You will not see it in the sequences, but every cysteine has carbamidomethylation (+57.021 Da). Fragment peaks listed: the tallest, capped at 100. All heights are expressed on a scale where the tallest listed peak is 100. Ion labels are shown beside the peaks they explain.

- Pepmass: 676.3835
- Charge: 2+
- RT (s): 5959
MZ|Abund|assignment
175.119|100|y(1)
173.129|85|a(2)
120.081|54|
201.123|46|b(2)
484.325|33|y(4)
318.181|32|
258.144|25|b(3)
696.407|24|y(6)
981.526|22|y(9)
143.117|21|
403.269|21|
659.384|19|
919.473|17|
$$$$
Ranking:
  SLGLGDLPDVPLR (very strong, 99%)
Mods: none
Elemental formula: C60H102N16O19
Mass error: +1.3 ppm
Explained intensity: 67%

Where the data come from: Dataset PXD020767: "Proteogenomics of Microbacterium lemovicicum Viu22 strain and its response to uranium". The origin of the sample is Microbacterium sp. LEw-1055. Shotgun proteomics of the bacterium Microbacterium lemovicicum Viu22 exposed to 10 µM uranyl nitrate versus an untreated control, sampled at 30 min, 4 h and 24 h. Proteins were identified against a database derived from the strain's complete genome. Recorded for this sample: strain: Viu22. Digestion protease: trypsin. Recorded on Q Exactive HF.